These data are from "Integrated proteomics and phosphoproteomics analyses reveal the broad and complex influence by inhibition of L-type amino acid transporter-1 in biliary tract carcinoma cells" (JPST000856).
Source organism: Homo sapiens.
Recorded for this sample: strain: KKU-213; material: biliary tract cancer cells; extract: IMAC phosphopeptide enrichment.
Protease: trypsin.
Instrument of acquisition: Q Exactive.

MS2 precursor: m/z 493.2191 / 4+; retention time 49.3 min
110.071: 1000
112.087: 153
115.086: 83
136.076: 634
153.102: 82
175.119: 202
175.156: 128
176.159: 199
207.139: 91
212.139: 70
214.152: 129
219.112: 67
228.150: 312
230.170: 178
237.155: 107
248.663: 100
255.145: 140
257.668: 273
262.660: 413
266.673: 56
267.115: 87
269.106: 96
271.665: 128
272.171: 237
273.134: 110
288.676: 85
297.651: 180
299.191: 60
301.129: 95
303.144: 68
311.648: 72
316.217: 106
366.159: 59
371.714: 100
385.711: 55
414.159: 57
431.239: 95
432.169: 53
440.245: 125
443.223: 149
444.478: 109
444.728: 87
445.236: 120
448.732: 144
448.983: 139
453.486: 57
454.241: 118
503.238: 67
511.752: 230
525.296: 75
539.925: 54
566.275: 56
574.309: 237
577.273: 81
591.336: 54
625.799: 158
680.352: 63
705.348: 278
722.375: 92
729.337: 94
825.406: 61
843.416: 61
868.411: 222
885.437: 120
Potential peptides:
#1 [+229.1629]-S[+79.9663]RS[+79.9663]PMHYMYRPR (confident, 99%)
PTMs: a TMT 6/10/11-plex tag on the N-terminus, phosphorylation on S1 and phosphorylation on S3
Monoisotopic mass: 1968.8456 Da
Precursor mass error: +0.9 ppm
Explained intensity: 55%
Bond coverage: 8 of 11
Species: Homo sapiens
Neutral mass: 1968.847 Da
What each peak is: 110.07 immonium H; 112.09 immonium R-NH3; 136.08 immonium Y; 175.12 y1; 228.15 b2-H3PO4++; 230.17 intact tag; 255.15 y2-NH3; 269.11 internal MH; 272.17 y2; 273.13 internal HY-CO; 301.13 internal HY; 311.65 b3-H3PO4++; 366.16 internal PMH; 432.17 internal MHY; 443.22 y6++; 503.24 y7-NH3++; 511.75 y7++; 574.31 y4-NH3; 577.27 y8++; 591.34 y4; 625.80 y9++; 705.35 y5-NH3; 722.38 y5; 868.41 y6-NH3; 885.44 y6